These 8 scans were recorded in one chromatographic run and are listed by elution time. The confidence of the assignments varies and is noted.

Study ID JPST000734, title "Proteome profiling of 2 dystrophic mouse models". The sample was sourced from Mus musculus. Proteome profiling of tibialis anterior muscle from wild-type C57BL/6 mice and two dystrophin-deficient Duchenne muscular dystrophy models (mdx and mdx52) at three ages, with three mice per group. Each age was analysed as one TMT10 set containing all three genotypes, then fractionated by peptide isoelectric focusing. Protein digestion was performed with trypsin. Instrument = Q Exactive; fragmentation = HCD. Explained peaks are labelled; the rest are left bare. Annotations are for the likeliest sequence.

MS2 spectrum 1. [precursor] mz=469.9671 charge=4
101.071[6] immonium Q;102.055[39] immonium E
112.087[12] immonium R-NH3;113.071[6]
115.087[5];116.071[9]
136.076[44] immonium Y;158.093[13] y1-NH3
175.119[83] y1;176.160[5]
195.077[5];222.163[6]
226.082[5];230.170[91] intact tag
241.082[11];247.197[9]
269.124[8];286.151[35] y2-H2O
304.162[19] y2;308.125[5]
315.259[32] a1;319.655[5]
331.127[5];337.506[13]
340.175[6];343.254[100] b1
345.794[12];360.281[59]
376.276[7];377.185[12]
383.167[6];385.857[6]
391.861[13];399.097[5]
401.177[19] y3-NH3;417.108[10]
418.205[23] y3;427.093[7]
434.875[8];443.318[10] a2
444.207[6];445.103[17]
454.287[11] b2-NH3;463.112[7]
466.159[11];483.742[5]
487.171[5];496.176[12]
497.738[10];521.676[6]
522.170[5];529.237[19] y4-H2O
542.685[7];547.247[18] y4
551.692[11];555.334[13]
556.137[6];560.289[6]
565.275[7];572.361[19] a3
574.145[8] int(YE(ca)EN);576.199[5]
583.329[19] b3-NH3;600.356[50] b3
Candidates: {"(tmt)-LQELEGTYEENER plus a calcium ion in place of two protons (+37.947 Da), site not determined": 0.90}

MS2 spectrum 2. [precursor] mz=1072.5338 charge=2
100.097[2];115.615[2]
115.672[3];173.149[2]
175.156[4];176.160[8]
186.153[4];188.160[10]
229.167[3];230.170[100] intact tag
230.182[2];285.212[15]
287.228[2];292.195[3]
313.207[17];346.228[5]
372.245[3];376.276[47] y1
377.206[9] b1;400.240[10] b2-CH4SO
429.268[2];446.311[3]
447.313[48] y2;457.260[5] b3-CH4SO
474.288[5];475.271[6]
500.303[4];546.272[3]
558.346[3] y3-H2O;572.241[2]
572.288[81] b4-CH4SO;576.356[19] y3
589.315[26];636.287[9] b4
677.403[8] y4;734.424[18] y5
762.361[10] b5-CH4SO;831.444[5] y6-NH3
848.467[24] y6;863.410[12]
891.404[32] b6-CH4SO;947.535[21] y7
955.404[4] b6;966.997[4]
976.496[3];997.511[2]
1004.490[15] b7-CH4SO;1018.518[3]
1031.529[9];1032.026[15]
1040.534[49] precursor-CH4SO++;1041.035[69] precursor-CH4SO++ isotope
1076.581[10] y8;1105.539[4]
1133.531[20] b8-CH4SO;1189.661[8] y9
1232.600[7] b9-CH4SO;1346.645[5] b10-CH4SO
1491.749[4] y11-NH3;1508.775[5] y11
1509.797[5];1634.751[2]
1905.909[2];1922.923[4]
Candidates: {"(tmt)-M(ox)SGDW(kyn)ELEVNGTEAK(tmt)": 0.90}
Backbone bonds with an ion: 11 of 14 | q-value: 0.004 | Residues whose order the peaks leave open: S2-D4, W5-E6

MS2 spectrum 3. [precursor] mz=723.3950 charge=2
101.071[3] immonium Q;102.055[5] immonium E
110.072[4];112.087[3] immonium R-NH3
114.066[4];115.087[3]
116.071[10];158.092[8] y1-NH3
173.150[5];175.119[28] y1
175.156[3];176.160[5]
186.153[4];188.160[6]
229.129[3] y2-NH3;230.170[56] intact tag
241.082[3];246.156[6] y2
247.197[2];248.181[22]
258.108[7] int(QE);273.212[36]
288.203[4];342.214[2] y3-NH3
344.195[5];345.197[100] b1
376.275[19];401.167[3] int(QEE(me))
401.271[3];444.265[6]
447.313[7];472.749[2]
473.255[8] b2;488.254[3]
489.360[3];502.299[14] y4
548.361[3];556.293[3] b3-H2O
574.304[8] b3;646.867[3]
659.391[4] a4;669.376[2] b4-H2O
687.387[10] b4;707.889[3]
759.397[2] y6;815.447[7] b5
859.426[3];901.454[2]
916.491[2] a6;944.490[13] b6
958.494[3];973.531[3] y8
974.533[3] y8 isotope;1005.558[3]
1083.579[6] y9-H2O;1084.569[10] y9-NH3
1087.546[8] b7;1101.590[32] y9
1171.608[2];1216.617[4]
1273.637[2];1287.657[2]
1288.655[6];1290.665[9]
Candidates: {"(tmt)-DQTLQEE(me)LAR": 0.90}
Backbone bonds with an ion: 9 of 9 | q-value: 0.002 | Residues whose order the peaks leave open: none

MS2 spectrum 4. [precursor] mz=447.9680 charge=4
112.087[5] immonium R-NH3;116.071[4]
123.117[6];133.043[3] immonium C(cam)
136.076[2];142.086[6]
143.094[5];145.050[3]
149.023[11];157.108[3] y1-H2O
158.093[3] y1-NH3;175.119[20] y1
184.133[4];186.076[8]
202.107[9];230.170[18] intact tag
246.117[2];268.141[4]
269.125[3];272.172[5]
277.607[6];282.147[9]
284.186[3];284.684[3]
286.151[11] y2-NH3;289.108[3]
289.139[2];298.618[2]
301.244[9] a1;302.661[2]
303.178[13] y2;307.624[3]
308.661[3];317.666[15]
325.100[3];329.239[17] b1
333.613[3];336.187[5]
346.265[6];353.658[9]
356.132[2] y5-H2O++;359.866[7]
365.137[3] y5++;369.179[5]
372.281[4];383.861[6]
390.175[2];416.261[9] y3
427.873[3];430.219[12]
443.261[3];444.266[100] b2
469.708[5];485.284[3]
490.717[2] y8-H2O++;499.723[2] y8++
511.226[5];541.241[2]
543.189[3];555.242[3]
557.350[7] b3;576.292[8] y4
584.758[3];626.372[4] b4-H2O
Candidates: {"(tmt)-VDISM(ox)GLVDC(cam)IQR, carrying a calcium ion in place of two protons (+37.947 Da) at an undetermined site": 0.90}

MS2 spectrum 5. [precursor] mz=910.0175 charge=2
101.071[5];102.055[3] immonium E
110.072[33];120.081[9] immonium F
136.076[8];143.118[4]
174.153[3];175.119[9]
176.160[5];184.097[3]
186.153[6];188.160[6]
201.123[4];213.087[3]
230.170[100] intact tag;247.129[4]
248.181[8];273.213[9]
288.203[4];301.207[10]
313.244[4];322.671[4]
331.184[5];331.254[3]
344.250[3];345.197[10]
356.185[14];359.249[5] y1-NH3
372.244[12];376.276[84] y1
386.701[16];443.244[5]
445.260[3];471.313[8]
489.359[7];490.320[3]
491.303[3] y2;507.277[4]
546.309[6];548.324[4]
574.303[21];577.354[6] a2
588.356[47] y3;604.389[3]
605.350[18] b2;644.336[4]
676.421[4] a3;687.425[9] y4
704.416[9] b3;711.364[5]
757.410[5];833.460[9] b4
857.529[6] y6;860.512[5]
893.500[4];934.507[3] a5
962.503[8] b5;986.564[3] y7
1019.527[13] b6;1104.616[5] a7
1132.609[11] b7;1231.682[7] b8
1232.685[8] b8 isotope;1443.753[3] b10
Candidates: {"(tmt)-FK(succ)VEEGIVPDK(tmt)": 0.90}
Backbone bonds with an ion: 9 of 10 | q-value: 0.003 | Residues whose order the peaks leave open: F1-K2

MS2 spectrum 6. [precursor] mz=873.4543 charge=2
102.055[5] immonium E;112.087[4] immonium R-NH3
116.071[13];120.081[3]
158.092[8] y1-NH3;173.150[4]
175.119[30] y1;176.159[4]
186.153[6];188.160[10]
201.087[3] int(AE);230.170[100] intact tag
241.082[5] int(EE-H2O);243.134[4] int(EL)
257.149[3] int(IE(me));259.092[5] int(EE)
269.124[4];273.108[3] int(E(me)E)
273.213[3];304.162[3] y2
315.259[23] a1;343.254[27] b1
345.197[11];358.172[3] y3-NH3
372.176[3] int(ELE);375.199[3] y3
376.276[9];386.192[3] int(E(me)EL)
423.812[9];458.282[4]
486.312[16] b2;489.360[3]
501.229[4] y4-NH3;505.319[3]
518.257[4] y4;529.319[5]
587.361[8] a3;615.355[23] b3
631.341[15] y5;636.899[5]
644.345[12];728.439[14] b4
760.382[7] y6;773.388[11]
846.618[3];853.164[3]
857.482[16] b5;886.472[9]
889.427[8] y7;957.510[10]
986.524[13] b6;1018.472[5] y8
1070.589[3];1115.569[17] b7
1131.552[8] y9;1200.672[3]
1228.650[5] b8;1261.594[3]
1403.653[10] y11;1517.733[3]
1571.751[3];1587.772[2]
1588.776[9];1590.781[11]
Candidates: {"(tmt)-IE(me)ELEEEIE(me)AER": 0.45, "(tmt)-IE(me)ELEEELE(me)AER": 0.45}

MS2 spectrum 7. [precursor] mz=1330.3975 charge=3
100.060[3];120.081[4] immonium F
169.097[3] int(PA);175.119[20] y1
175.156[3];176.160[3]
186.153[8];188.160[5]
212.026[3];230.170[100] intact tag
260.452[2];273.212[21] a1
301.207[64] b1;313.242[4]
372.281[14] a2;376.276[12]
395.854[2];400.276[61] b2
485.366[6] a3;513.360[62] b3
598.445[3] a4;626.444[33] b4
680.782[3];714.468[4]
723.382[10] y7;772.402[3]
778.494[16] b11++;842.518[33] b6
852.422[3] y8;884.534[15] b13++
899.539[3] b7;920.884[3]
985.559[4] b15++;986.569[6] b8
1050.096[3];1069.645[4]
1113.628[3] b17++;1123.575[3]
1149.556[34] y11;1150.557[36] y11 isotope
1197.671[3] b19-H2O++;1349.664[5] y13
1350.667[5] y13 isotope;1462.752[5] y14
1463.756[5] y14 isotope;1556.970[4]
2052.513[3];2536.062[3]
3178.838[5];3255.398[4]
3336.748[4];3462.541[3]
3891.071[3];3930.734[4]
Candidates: {"(tmt)-AVLITDGSVLK(tmt)PDSDQQVSILTVPAEESGSFAVR selected as M+2": 0.98}
Backbone bonds with an ion: 17 of 33 | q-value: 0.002 | Residues whose order the peaks leave open: T5-D6, V9-K11, P12-D13, S14-D15, V18-I20, T22-V23, P24-E26, S28-V33

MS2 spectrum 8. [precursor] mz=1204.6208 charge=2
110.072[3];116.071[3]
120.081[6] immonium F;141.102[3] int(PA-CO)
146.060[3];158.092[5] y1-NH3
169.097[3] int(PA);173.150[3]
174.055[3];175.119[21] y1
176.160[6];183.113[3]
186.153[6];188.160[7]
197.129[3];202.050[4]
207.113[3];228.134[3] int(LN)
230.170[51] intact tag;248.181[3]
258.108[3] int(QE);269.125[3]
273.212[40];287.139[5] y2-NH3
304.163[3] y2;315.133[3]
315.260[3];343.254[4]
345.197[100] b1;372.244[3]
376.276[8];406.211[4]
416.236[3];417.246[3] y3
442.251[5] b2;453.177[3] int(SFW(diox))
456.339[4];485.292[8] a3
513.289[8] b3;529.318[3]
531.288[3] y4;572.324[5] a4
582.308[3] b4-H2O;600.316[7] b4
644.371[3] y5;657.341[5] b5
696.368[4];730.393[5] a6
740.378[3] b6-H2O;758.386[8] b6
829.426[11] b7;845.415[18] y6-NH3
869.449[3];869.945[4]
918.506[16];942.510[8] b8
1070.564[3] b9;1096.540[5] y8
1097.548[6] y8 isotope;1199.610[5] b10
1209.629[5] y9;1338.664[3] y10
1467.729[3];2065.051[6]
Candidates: {"(tmt)-DPASGTALQEISFW(diox)LNLER": 0.90}
Backbone bonds with an ion: 16 of 18 | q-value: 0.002 | Residues whose order the peaks leave open: S12-W14